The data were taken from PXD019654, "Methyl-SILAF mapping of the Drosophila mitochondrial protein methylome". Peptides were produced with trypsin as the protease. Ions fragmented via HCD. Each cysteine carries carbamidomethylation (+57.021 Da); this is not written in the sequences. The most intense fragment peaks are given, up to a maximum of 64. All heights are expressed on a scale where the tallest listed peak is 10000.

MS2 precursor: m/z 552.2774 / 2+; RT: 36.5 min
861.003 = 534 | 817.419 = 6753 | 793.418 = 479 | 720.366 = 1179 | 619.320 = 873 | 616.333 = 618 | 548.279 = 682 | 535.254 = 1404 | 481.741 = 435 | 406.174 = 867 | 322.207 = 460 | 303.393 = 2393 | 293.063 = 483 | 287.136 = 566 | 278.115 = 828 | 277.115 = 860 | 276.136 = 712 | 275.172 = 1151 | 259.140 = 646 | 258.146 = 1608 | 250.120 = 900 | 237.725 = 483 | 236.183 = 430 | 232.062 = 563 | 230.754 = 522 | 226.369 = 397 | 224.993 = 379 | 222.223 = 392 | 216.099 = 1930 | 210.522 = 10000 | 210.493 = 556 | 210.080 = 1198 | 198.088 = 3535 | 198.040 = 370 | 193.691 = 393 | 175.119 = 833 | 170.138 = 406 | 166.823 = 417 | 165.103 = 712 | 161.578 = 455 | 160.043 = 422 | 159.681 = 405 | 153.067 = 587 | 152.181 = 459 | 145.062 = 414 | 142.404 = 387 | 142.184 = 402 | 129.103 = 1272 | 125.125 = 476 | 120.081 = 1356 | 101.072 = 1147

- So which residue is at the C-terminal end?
  R, arginine.

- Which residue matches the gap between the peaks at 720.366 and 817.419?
  It works out to 97.053, which fits proline (P) (residue mass 97.053).

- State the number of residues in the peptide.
  It contains 12 residues.

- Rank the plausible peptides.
  GSAAPTASQTGR - almost certain, 99%

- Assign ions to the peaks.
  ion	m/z
Q immonium	101.072
b2	145.062
y1	175.119
b3-18	198.088
b3	216.099
a4	259.140
b4	287.136
y5	548.279
y6	619.320
y7	720.366
y8	817.419

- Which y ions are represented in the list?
  y1, y5, y6, y7 and y8.

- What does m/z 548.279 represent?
  At m/z 548.279 the ion is y5, which denotes the last 5 residues (SQTGR), charge 1+.

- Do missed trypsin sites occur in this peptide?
  No missed sites.

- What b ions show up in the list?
  b2, b3 and b4.